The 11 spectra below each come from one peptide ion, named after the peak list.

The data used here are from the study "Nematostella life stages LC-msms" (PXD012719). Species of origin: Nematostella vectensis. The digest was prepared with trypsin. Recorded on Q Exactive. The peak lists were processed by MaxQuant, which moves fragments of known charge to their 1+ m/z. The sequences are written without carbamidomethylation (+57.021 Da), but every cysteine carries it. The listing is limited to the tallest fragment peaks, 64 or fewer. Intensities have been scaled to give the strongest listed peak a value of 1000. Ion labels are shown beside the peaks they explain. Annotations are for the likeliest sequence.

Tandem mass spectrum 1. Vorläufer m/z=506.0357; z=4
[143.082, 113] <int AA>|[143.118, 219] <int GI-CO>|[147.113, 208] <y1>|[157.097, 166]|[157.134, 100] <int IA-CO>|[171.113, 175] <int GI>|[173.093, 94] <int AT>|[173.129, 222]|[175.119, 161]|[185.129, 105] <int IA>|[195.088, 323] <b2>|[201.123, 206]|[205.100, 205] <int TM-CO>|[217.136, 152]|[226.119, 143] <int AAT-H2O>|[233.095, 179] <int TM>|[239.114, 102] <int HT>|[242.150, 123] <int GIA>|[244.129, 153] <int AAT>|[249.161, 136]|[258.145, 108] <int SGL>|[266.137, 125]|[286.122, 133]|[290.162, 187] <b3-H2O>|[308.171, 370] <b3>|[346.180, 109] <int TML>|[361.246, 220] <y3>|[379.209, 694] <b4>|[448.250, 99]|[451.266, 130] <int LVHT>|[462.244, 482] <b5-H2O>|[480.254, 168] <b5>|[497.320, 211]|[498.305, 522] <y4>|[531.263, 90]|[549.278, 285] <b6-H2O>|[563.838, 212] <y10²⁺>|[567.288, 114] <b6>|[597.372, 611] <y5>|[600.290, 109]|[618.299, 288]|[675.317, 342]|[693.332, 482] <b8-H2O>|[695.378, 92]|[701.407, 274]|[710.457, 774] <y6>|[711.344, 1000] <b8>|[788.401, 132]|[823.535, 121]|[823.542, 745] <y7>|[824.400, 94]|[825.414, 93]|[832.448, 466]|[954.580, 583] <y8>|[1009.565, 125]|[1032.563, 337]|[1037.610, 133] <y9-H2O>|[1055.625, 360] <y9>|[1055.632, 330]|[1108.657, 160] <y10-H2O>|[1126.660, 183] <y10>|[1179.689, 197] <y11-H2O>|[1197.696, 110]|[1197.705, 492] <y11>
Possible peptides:
1) HGIATSSGLAATMLLVHTLK, very high, 99%

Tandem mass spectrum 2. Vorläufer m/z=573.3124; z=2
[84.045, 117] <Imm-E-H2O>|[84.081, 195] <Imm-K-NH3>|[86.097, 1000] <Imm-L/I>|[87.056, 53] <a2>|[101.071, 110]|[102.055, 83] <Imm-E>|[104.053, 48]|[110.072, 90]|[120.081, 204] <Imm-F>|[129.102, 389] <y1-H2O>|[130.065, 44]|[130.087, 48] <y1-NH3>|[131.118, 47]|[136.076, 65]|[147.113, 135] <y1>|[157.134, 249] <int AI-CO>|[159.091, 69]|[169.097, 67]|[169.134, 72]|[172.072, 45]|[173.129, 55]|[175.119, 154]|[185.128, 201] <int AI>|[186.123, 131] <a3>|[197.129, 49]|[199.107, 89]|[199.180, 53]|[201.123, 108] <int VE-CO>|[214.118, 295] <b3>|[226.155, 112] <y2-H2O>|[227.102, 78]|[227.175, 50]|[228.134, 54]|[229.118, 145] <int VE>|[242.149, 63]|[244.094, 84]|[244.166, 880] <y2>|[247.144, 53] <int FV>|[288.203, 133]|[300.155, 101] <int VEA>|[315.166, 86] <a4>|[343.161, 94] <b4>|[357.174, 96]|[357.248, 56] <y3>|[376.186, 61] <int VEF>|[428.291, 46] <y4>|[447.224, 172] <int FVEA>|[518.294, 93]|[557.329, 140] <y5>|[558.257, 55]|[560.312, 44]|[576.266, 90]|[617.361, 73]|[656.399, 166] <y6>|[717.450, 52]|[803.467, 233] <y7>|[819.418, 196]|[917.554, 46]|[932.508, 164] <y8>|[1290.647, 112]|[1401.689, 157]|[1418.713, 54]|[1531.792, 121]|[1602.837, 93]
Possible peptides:
1) GGVEFVEAIPK, very high, 99%

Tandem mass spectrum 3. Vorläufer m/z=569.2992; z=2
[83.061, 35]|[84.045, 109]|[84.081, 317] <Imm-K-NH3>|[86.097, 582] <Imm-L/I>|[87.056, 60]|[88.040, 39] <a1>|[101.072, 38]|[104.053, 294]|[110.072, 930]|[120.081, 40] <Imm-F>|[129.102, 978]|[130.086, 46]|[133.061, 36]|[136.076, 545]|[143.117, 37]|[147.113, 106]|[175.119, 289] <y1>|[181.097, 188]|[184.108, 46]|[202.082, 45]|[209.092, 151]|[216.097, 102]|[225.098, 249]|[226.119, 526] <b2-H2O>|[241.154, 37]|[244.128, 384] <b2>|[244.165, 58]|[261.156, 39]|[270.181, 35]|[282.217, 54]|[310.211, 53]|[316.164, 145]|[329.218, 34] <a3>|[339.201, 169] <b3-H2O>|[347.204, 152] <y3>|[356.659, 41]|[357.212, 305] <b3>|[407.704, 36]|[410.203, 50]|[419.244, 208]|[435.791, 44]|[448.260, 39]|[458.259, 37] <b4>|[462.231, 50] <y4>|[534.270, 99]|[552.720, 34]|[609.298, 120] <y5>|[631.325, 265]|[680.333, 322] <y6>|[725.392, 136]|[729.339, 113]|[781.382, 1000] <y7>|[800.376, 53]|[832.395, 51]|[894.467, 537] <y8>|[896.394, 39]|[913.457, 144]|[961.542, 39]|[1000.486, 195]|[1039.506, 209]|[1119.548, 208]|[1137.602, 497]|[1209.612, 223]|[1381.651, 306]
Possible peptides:
1) DKITAFDATR, very high, 99%

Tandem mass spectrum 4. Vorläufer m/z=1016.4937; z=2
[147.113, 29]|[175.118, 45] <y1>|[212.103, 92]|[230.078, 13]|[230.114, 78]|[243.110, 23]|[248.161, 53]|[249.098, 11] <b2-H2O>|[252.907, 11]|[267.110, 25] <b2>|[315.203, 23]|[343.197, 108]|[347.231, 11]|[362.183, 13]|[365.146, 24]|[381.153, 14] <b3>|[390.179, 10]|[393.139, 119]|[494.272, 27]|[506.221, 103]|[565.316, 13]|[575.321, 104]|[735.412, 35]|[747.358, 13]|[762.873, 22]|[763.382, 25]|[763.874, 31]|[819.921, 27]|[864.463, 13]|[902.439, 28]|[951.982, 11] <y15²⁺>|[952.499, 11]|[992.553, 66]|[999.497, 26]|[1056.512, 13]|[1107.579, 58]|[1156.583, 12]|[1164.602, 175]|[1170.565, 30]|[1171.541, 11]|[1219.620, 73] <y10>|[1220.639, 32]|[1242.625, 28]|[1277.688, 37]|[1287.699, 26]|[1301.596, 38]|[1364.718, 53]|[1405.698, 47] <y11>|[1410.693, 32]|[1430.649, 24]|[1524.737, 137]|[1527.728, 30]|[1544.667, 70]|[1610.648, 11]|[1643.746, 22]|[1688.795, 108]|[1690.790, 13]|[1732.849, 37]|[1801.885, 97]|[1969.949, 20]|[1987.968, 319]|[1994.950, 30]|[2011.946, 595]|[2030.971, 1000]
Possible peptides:
1) EHNFVWPLLVQNCGYR, high, 90%

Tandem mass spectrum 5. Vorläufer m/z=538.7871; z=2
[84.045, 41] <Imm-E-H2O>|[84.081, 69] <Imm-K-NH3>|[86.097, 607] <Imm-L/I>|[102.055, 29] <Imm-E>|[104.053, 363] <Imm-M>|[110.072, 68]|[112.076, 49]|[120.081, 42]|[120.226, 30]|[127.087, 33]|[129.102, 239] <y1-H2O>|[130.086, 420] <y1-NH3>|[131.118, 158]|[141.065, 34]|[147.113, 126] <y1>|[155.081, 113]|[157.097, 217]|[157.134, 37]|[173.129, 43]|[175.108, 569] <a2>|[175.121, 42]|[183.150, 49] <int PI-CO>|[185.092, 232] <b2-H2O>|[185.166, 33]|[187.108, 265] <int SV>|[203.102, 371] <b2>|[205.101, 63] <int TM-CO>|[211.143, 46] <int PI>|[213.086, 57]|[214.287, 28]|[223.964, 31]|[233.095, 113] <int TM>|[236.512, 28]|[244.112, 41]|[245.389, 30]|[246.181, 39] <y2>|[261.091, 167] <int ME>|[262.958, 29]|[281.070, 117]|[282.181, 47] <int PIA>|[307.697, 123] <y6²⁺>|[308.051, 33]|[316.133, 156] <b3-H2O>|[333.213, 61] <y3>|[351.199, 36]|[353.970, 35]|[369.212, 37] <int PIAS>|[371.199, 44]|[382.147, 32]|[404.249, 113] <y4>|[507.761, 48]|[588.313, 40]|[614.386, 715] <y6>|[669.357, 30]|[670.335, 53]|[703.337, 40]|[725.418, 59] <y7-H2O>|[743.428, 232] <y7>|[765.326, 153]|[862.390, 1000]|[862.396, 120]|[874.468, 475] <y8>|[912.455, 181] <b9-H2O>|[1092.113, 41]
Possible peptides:
1) TTMEPIASVK, very high, 99%

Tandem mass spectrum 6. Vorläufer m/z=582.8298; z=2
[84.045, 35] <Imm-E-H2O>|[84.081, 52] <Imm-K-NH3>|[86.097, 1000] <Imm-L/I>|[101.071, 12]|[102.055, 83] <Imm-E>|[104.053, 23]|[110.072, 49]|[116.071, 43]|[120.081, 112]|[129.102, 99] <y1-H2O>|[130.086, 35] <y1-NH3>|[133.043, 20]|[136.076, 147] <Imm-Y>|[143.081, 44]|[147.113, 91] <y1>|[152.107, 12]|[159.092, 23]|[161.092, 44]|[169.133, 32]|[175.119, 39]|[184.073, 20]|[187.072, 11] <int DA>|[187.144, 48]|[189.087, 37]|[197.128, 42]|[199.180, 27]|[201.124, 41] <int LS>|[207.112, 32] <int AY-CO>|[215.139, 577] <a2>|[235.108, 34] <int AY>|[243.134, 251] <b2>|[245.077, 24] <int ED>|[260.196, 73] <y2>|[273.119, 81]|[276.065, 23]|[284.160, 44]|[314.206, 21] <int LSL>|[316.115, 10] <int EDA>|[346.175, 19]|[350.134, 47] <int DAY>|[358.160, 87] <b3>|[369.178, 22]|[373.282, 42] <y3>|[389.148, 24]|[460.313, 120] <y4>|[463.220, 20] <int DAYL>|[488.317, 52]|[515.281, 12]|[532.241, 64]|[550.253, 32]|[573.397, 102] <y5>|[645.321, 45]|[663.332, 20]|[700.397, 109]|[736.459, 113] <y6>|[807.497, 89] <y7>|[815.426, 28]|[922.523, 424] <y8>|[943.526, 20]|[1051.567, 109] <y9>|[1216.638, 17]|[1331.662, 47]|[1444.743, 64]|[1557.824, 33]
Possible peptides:
1) LEDAYLSLLK, very high, 99%

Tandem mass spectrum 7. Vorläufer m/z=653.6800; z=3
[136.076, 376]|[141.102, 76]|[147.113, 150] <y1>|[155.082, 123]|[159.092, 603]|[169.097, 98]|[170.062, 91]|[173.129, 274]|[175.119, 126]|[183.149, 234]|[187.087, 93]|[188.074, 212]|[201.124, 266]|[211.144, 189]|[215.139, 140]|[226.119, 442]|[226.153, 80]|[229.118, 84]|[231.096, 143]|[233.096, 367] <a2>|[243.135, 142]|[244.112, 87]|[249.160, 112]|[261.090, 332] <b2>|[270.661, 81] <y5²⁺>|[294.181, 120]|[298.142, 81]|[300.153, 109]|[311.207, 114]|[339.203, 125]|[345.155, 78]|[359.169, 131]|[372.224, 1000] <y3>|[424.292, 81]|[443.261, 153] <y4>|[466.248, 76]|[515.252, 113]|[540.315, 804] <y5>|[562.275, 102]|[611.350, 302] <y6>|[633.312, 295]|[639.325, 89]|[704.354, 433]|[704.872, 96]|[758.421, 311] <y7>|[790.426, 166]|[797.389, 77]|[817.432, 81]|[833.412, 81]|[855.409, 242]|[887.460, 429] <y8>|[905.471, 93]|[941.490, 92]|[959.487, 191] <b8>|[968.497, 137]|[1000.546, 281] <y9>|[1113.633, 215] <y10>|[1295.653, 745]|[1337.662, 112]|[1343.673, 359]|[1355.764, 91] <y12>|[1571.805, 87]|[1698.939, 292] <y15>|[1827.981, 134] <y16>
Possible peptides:
1) METEINKLIEFAPAPQK, very high, 99%

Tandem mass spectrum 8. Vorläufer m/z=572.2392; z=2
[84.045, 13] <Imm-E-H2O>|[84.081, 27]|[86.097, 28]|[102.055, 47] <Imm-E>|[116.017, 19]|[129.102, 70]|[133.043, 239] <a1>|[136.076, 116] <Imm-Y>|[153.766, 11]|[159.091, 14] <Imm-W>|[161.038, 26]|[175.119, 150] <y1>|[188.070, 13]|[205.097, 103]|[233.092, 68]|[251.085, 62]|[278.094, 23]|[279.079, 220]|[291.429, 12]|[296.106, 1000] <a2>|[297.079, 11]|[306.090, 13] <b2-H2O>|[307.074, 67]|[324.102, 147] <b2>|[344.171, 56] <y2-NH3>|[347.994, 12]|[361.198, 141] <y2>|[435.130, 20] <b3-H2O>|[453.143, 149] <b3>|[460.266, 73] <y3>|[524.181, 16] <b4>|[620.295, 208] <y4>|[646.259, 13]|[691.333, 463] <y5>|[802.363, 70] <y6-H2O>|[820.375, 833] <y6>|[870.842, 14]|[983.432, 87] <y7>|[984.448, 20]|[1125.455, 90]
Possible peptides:
1) CYEACVWR, very high, 99%

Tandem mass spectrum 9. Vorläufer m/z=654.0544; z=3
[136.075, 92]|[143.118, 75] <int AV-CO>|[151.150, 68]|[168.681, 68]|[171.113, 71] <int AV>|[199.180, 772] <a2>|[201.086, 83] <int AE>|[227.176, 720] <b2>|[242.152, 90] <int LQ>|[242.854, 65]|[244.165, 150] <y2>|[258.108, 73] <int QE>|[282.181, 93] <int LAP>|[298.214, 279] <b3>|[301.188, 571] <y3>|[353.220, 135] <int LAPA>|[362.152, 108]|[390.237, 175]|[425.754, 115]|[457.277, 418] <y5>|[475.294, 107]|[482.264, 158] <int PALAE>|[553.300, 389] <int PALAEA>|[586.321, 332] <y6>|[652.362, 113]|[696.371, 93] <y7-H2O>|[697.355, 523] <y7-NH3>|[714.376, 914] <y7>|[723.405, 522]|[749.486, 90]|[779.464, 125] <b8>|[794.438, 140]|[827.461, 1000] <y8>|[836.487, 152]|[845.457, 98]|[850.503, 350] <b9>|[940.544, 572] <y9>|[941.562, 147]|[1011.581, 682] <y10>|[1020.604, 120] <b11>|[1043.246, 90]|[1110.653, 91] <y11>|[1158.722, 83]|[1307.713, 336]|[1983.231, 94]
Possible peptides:
1) ILAPALAEAVALLQEGVGPK, very high, 99%

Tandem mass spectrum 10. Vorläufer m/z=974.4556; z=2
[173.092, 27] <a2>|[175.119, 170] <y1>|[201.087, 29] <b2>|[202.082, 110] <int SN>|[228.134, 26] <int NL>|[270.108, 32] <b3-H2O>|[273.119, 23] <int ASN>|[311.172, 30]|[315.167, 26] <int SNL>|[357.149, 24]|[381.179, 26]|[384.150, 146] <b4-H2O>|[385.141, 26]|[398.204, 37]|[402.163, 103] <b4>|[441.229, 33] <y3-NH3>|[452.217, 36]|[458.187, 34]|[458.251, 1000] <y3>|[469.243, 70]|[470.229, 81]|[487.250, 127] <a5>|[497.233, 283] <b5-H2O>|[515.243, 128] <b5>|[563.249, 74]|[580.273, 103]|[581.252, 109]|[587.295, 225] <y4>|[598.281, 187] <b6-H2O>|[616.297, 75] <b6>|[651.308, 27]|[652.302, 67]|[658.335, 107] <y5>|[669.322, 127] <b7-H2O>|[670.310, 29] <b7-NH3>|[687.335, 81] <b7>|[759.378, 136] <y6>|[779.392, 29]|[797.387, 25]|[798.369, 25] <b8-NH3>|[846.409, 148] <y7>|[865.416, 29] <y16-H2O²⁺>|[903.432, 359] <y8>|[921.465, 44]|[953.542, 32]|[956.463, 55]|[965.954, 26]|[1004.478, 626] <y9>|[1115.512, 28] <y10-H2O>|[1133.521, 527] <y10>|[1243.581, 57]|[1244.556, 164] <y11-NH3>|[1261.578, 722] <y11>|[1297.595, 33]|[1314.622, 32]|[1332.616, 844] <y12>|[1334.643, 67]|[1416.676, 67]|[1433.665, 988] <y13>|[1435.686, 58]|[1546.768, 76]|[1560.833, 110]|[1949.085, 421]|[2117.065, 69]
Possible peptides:
1) EASNLTAQETGSTAEPWR, very high, 99%

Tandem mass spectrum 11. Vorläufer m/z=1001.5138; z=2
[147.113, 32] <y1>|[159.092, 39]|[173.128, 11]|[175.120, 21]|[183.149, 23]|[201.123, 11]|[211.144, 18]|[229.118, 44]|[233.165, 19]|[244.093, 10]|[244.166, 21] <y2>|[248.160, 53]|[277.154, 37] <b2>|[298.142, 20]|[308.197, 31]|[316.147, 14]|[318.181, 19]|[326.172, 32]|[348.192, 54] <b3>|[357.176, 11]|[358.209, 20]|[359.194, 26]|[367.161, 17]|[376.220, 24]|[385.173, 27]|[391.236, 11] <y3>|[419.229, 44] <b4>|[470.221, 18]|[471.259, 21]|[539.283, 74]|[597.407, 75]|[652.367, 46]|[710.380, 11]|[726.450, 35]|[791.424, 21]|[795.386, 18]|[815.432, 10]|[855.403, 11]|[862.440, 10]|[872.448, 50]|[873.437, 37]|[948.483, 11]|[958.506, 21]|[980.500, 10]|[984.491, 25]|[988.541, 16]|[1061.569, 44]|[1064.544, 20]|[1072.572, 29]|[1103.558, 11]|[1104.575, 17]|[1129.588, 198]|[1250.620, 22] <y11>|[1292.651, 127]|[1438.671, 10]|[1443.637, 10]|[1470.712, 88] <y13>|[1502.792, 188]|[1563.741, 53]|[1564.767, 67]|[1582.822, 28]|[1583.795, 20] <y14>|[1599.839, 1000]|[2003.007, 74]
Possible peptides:
1) LYAAIGYSENEVITSFPK, high, 90%